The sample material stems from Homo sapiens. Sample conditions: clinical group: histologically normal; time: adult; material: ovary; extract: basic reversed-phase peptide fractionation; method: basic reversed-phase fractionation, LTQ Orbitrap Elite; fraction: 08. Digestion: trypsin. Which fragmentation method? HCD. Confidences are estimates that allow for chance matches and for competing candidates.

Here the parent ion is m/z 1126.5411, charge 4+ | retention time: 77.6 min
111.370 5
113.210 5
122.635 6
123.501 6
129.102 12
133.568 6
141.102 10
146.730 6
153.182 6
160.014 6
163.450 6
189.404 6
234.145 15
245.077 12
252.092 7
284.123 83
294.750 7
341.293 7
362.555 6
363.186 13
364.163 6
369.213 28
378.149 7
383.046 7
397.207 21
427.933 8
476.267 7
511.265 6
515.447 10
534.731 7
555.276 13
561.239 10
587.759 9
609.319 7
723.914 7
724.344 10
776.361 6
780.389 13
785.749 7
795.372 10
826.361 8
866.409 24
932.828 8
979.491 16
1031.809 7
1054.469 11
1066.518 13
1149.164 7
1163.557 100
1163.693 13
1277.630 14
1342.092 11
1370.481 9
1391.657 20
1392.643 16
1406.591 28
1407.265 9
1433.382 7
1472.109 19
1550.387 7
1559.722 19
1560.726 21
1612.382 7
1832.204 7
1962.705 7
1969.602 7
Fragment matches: 234.145 -> y2, 363.186 -> y3, 609.319 -> y5, 724.344 -> y6, 795.372 -> y7, 866.409 -> y8, 979.491 -> y9, 1066.518 -> y10, 780.389 -> y15(2+), 1342.092 -> b22(2+), 129.102 -> y1-H2O
Putative IDs: {"LKEC[+57.0215]C[+57.0215]EKPLLEKSHC[+57.0215]IAEVENDEMPADLPSLAADFVESK via the M+1 peak": "60%", "another sequence or form": "40%"}
Observed mass: 4502.135 Da (M+1 peak)